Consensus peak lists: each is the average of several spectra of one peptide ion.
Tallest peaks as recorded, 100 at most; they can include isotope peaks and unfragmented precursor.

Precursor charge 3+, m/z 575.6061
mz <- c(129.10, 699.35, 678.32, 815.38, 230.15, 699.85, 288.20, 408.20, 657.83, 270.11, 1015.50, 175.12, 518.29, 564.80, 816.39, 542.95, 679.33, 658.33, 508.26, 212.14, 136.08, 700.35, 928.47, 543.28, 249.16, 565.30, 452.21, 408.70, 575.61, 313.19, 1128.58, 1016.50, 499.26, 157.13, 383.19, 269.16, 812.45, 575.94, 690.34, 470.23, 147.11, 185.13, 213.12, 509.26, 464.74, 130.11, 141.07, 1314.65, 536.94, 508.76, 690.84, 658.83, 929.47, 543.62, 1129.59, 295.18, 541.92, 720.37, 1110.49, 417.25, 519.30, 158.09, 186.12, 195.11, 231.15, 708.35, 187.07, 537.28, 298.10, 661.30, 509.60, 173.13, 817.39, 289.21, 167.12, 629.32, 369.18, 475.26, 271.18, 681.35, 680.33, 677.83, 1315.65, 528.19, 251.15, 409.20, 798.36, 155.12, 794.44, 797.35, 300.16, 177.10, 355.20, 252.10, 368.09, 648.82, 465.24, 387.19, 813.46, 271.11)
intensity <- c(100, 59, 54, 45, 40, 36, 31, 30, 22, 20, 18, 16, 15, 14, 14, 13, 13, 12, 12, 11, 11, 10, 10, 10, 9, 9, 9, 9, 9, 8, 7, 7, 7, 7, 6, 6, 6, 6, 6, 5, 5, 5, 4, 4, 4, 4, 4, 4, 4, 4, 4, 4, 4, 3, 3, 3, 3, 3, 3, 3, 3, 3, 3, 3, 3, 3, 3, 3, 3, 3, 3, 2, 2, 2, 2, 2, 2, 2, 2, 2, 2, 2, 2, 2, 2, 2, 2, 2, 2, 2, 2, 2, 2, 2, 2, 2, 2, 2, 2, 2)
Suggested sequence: T(ph)KTGELSIHC(cam)TELR (highly likely)
Share of listed intensity explained: 59%
Bond coverage: 12 of 13
Protein: Lysine--tRNA ligase (lysS, P0A8N3)
Organism: Escherichia coli
Order not fixed by the main ion series: T1-K2
Annotated peaks: 678.32 -> y5, 815.38 -> y6, 230.15 -> KT internal, 288.20 -> y2, 408.20 -> y6 2+, 657.83 -> y11 2+, 1015.50 -> y8, 175.12 -> y1, 518.29 -> y4, 564.80 -> y9 2+, 816.39 -> y6 isotope, 542.95 -> parent-H3PO4 3+, 679.33 -> y5 isotope, 658.33 -> y11 2+ isotope, 508.26 -> y8 2+, 212.14 -> b2-H3PO4, 928.47 -> y7, 543.28 -> parent-H3PO4 3+ isotope, 565.30 -> y9 2+ isotope, 408.70 -> y6 2+ isotope, 575.61 -> parent 3+, 313.19 -> b3-H3PO4, 1128.58 -> y9, 1016.50 -> y8 isotope, 812.45 -> b8-H3PO4, 575.94 -> parent 3+ isotope, 509.26 -> y8 2+ 2nd isotope, 464.74 -> y7 2+, 1314.65 -> y11, 508.76 -> y8 2+ isotope, 658.83 -> y11 2+ 2nd isotope, 929.47 -> y7 isotope, 543.62 -> parent-H3PO4 3+ 2nd isotope, 1129.59 -> y9 isotope, 417.25 -> y3, 519.30 -> y4 isotope, 158.09 -> y1-NH3, 231.15 -> KT internal isotope, 708.35 -> y12 2+, 187.07 -> GE internal, 298.10 -> HC(cam) internal, 661.30 -> y5-NH3, 817.39 -> y6 2nd isotope, 289.21 -> y2 isotope, 629.32 -> y10 2+, 475.26 -> b9-H3PO4 2+, 271.18 -> y2-NH3, 680.33 -> y5 2nd isotope, 1315.65 -> y11 isotope, 528.19 -> HC(cam)TE internal, 251.15 -> IH internal, 409.20 -> y6 2+ 2nd isotope, 798.36 -> y6-NH3, 300.16 -> GEL internal, 648.82 -> y11-H2O 2+, 465.24 -> y7 2+ isotope, 387.19 -> GELS internal, 813.46 -> b8-H3PO4 isotope

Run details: The sample was prepared from Escherichia coli. Precursor fragmentation: HCD.